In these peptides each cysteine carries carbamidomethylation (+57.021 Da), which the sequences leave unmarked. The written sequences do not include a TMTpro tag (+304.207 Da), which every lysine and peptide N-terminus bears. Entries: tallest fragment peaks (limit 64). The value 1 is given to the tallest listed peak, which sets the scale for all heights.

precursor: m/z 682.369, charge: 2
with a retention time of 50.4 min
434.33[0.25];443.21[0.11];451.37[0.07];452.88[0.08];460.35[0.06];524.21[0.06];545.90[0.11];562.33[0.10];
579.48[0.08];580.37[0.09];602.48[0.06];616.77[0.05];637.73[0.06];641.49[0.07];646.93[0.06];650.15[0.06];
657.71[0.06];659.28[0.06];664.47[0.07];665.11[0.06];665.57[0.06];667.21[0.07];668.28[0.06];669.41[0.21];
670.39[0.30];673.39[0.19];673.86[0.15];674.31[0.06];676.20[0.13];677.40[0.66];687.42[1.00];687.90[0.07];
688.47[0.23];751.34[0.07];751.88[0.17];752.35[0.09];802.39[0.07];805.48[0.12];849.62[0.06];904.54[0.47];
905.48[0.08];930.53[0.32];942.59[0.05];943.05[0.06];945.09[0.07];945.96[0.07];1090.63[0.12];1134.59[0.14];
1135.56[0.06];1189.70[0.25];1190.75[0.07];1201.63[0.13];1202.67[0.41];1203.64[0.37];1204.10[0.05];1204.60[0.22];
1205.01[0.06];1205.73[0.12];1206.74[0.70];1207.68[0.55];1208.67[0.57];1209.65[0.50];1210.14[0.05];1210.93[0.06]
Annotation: y3 460.35 | y5 687.42 | y6 802.39 | y7 930.53 | b1 434.33 | b2 562.33 | b3 677.40 | b4 805.48 | b5 904.54 | b6 1090.63 | b7 1189.70 | y3-NH3 443.21 | y5-H2O 669.41 | y5-NH3 670.39 | precursor-H2O++ 673.39 | b5 isotope 905.48 | b7 isotope 1190.75
Call: EQDQVWVR
Confidence: confident
Alternatives: none in contention
Modified residues: only the fixed ones
Calculated monoisotopic mass: 1362.7217 Da
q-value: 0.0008

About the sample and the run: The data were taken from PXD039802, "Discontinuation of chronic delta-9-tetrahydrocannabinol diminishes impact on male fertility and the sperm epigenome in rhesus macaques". The sample comes from Macaca mulatta. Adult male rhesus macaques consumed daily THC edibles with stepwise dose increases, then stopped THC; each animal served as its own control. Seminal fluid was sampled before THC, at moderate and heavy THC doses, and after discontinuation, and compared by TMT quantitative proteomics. Recorded for this sample: run type: fraction series; material: seminal fluid; mixed conditions: pre-THC, moderate THC, heavy THC and post-discontinuation samples plus pooled reference. Cleavage enzyme: trypsin. The peptides were measured on Orbitrap Fusion. Fragment m/z values are accurate only to about 0.5.